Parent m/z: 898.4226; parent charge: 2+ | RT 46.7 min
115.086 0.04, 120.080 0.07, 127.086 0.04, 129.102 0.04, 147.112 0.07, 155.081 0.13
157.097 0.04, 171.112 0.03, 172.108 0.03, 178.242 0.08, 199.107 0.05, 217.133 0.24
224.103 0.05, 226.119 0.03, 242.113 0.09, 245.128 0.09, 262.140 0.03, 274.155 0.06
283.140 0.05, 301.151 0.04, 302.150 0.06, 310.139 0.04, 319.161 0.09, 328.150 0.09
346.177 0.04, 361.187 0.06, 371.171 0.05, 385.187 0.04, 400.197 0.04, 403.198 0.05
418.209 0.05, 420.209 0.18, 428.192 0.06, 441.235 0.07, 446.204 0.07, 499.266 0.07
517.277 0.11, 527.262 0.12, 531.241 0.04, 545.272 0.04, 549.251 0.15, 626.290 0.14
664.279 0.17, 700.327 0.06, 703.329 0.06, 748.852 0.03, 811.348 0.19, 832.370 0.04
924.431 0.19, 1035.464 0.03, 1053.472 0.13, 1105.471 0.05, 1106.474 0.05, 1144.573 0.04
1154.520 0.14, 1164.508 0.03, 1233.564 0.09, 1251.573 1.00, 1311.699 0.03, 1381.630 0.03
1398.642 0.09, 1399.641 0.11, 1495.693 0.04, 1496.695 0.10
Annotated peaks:
* 147.112 = y1+ +K
* 262.140 = y2+ +D
* 319.161 = y3+ +G
* 420.209 = y4+ +T
* 549.251 = y5+ +E
* 664.279 = y6+ +D
* 811.348 = y7+ +F
* 924.431 = y8+ +L
* 1053.472 = y9+ +E
* 1154.520 = y10+ +T
* 1251.573 = y11+ +P
* 626.290 = y11++
* 1398.642 = y12+ +F
* 1495.693 = y13+ +P
* 157.097 = b2+ +VG
* 301.151 = b4+ +SG
* 545.272 = b6+ +PF
* 531.241 = y5-H2O+
* 1035.464 = y9-H2O+
* 1233.564 = y11-H2O+
* 226.119 = b3-H2O+
* 283.140 = b4-H2O+
* 527.262 = b6-H2O+
* 129.102 = a2+
* 517.277 = a6+
* 127.086 = internal-GP-CO
* 155.081 = internal-GP
* 171.112 = internal-PT-CO
* 199.107 = internal-PT
* 217.133 = internal-PF-CO
* 224.103 = internal-SGP-H2O
* 242.113 = internal-SGP
* 245.128 = internal-PF
* 302.150 = internal-GPF
* 310.139 = internal-PTE-H2O
* 328.150 = internal-PTE
* 346.177 = internal-FPT
* 441.235 = internal-PTEL
* 703.329 = internal-PTELFD
* 120.080 = Imm-F
* 1399.641 = y12+ 13C
Ranked matches:
  VGSGPFPTELFDETGDK - 0.99
Modifications: none
Chemical formula: C80H118N18O29
Monoisotopic mass: 1794.8312 Da
Intensity explained: 80%
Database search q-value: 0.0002
Source protein: Adenylosuccinate synthetase (purA, A0A2G8ICI1)
Protein positions: 275-291
Order taken from the database: V1-G2, S3-G4

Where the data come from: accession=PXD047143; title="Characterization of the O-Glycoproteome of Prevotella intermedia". The sample analysed here came from Prevotella intermedia ATCC 25611 = DSM 20706. Sample details: strain: ATCC 25611. Proteolysis: trypsin. Mass spectrometer Orbitrap Fusion Lumos, fragmentation HCD.